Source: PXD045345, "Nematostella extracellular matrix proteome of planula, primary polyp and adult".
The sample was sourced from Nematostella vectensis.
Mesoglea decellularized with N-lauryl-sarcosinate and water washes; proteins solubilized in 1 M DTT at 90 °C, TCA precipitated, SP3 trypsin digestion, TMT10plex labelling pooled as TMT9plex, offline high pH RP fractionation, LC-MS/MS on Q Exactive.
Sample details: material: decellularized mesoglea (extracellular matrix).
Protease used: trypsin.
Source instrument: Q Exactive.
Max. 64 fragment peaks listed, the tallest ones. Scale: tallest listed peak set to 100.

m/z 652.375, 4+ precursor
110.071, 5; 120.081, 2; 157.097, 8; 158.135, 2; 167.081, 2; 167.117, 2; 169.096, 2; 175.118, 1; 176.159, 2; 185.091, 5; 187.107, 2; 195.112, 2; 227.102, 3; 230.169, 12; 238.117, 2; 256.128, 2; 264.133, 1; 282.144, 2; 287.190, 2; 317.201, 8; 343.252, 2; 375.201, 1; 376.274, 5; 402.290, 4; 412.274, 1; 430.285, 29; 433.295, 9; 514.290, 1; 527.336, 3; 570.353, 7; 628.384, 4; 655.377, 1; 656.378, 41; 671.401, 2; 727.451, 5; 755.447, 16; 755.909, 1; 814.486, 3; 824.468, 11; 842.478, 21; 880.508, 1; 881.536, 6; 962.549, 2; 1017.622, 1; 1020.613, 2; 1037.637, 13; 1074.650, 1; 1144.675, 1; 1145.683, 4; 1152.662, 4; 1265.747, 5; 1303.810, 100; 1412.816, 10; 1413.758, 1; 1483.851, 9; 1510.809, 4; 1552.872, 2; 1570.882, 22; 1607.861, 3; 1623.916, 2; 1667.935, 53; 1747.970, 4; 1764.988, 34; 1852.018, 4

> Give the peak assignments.
376.274 -> y1 | 433.295 -> y2 | 570.353 -> y3 | 671.401 -> y4 | 881.536 -> y6 | 1037.637 -> y7 | 1152.662 -> y8 | 1265.747 -> y9 | 1412.816 -> y10 | 1483.851 -> y11 | 1570.882 -> y12 | 1667.935 -> y13 | 1764.988 -> y14 | 1852.018 -> y15 | 317.201 -> b1 | 430.285 -> b2 | 527.336 -> b3 | 656.378 -> b4 | 755.447 -> b5 | 842.478 -> b6 | 1020.613 -> y7-NH3 | 1552.872 -> y12-H2O | 1747.970 -> y14-NH3 | 412.274 -> b2-H2O | 824.468 -> b6-H2O | 402.290 -> a2 | 628.384 -> a4 | 727.451 -> a5 | 814.486 -> a6 | 157.097 -> internal-SP-CO | 167.081 -> internal-SP-H2O | 167.117 -> internal-PP-CO | 169.096 -> internal-VS-H2O | 185.091 -> internal-SP | 187.107 -> internal-VS | 195.112 -> internal-PP | 227.102 -> internal-PE | 238.117 -> internal-PSA-H2O | 256.128 -> internal-PSA | 264.133 -> internal-SPP-H2O | 282.144 -> internal-SPP | 110.071 -> immonium H | 120.081 -> immonium F | 230.169 -> whole tag

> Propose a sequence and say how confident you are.
(+229.16)-SLPEVSPPSAFLDRPLTHGK(+229.16)
Confidence: confident
Competing matches: none in contention

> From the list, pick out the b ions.
b1, b2, b3, b4, b5 and b6.